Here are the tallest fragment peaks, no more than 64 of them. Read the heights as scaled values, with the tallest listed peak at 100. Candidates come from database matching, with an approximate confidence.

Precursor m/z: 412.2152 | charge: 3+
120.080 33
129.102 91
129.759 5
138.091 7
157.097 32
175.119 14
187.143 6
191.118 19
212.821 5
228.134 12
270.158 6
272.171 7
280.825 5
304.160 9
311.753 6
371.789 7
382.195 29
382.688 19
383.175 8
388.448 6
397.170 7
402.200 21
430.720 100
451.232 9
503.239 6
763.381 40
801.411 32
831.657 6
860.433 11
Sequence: GVAFPPEHQPR, 0.99
Elemental formula: C56H83N17O15
Theoretical neutral mass: 1233.6255 Da
Precursor mass error: -1.4 ppm
Backbone bonds with an ion: 6 of 10
Protein match: DNA topoisomerase 1 (topoI, A0A060HQD6)
Protein positions: 23-33
Species: Nitrososphaera viennensis
Peak identities: 430.720 y7(2+); 129.102 a2; 763.381 y6; 120.080 imm F; 157.097 b2; 382.195 y6(2+); 175.119 y1; 228.134 b3; 860.433 y7; 272.171 y2

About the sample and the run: The sample was prepared from Nitrososphaera viennensis EN76. The study investigates the subunit composition and structure of the archaeal ammonia monooxygenase (AMO) complex. This dataset holds the in-gel DSSO cross-linking of the AMO band cut from a blue-native PAGE gel of Nitrososphaera viennensis membrane extracts, one sample measured with and without FAIMS at several compensation voltages. Conditions of this sample: strain: EN76; material: membrane protein complex (ammonia monooxygenase band); treatment: DSSO cross-linking; medium: freshwater medium with ammonium chloride and pyruvate, continuous culture; extract: DDM membrane extract, BN-PAGE band 7. Peptides were produced with trypsin as the protease. Spectra were acquired by HCD fragmentation; the instrument was Q Exactive HF.